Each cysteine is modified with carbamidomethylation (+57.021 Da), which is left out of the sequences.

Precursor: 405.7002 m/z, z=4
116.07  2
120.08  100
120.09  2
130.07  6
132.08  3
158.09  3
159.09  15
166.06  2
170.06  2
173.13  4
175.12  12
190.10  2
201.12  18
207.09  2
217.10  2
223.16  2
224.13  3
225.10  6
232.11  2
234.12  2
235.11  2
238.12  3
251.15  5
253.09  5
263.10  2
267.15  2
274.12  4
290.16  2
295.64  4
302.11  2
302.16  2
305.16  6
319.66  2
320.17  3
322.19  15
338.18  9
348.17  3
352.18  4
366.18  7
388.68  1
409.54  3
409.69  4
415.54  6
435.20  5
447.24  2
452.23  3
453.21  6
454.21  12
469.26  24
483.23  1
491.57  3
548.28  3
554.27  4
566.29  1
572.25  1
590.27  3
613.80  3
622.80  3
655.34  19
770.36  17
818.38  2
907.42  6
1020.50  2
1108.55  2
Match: FDLHSIHDWFFR (99%)
Molecular formula: C79H102N20O18
Precursor error: +2.2 ppm
Bond coverage: 11 of 11
Neutral mass: 1618.772 Da
Residues the ladder does not order: none
Annotation:
116.07  2 "n/a"
120.08  100 "Imm-F"
120.09  2 "n/a"
130.07  6 "n/a"
132.08  3 "n/a"
158.09  3 "y1-NH3"
159.09  15 "Imm-W"
166.06  2 "n/a"
170.06  2 "n/a"
173.13  4 "internal SI-CO"
175.12  12 "y1"
190.10  2 "n/a"
201.12  18 "internal SI"
207.09  2 "internal HS-H2O"
217.10  2 "n/a"
223.16  2 "internal LH-CO"
224.13  3 "n/a"
225.10  6 "internal HS"
232.11  2 "n/a"
234.12  2 "n/a"
235.11  2 "a2"
238.12  3 "n/a"
251.15  5 "internal LH"
253.09  5 "internal HD"
263.10  2 "b2"
267.15  2 "n/a"
274.12  4 "internal DW-CO"
290.16  2 "n/a"
295.64  4 "n/a"
302.11  2 "internal DW"
302.16  2 "n/a"
305.16  6 "y2-NH3"
319.66  2 "y4-NH3²⁺"
320.17  3 "internal LHS-H2O"
322.19  15 "y2"
338.18  9 "internal LHS"
348.17  3 "n/a"
352.18  4 "n/a"
366.18  7 "internal DLH"
388.68  1 "n/a"
409.54  3 "n/a"
409.69  4 "n/a"
415.54  6 "y9³⁺"
435.20  5 "n/a"
447.24  2 "n/a"
452.23  3 "y3-NH3"
453.21  6 "internal DLHS"
454.21  12 "y6²⁺"
469.26  24 "y3"
483.23  1 "b8²⁺"
491.57  3 "y11³⁺"
548.28  3 "n/a"
554.27  4 "y8²⁺"
566.29  1 "n/a"
572.25  1 "n/a"
590.27  3 "n/a"
613.80  3 "y9-H2O²⁺"
622.80  3 "y9²⁺"
655.34  19 "y4"
770.36  17 "y5"
818.38  2 "n/a"
907.42  6 "y6"
1020.50  2 "y7"
1108.55  2 "n/a"

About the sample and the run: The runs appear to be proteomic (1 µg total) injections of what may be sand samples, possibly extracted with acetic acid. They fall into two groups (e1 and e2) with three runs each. Proteolysis: trypsin. Fragment ions were generated by HCD.